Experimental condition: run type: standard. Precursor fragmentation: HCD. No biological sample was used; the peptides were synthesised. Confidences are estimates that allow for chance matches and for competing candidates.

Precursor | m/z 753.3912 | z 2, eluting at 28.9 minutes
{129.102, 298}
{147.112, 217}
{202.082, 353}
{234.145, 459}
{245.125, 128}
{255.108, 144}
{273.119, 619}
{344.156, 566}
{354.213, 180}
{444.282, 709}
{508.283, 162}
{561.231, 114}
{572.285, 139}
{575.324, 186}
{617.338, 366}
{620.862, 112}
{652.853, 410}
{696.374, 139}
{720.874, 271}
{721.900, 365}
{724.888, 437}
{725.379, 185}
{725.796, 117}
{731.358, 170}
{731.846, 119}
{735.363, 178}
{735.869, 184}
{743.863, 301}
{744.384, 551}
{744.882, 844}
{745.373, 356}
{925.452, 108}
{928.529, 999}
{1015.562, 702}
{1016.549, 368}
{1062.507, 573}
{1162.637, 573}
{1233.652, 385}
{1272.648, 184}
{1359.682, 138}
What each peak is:
y8 928.529
prec-NH3(2+) 744.882
y4 444.282
y9 1015.562
b3 273.119
b10 1062.507
y10 1162.637
b4 344.156
prec-H2O(2+) 744.384
y2 234.145
y12(2+) 652.853
y11 1233.652
y11(2+) 617.338
b2 202.082
y1-H2O 129.102
y1 147.112
y5 575.324
b12 1272.648
PQK internal 354.213
y9(2+) 508.283
b3-H2O 255.108
y13(2+) 696.374
b13 1359.682
a3 245.125
b6-NH3 561.231
Shortlist:
#1 NSAAFSPQKMPLSK [0.99]
PTMs: none
Theoretical neutral mass: 1504.7708 Da
Bonds covered: 10 of 13
Neutral mass: 1504.768 Da